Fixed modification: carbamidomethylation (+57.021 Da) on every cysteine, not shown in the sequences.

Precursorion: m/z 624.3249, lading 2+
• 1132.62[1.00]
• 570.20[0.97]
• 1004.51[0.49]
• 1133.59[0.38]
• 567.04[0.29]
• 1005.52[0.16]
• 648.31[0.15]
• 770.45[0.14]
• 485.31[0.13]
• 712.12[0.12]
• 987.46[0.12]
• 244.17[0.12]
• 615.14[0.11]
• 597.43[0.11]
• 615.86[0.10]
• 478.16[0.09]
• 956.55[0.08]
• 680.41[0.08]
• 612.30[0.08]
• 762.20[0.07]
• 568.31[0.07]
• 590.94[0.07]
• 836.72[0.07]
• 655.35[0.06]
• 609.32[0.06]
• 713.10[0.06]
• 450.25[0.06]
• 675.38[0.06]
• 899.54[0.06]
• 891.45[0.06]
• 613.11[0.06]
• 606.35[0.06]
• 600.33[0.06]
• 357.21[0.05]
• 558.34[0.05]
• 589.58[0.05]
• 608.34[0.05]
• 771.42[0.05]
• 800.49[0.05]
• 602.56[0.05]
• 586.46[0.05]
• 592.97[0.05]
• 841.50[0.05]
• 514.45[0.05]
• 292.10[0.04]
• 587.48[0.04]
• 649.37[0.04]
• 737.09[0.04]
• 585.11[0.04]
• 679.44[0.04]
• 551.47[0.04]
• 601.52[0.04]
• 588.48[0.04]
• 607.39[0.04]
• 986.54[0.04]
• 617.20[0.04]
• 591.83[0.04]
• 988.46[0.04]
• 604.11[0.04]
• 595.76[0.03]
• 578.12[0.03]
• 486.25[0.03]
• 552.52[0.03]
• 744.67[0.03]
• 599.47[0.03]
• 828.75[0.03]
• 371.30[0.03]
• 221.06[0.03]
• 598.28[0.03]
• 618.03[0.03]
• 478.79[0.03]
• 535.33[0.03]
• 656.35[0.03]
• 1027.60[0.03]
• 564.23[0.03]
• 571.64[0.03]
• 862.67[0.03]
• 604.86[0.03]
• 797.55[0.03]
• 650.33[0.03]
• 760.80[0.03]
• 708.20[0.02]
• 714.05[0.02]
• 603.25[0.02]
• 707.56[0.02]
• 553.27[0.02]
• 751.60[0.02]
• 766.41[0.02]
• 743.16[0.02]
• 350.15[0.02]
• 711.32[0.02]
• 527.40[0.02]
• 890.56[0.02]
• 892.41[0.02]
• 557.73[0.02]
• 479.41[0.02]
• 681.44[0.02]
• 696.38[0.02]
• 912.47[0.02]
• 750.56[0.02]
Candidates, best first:
1. GYAWGLNELKP (99%)
Modifications: none; Formula: C59H86N14O16; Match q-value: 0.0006; Protein match: Mannosyl-oligosaccharide 1,2-alpha-mannosidase IA (MAN1A1, P33908); Neutral mass: 1246.635 Da; Stretches of unproven order: G1-Y2, N7-E8
Assignments:
b(2): 221.06
y(2): 244.17
b(3): 292.10
y(3): 357.21
a(4): 450.25
b(4): 478.16
b(5): 535.33
b(10)^2+: 567.04
y(5): 600.33
parent-18^2+: 615.14
b(6): 648.31
b(6) 13C: 649.37
y(6)-17: 696.38
y(7): 770.45
y(7) 13C: 771.42
b(8): 891.45
b(8) 13C: 892.41
y(8): 956.55
b(9)-18: 986.54
b(9)-17: 987.46
b(9)-17 13C: 988.46
b(9): 1004.51
b(9) 13C: 1005.52
y(9): 1027.60
b(10): 1132.62
b(10) 13C: 1133.59

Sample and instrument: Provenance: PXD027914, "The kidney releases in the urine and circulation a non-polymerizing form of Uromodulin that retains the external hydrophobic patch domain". Taxonomy: Homo sapiens. The digest was prepared with trypsin. Peptides were fragmented with CID. Expect fragment mass errors of up to 0.5 m/z.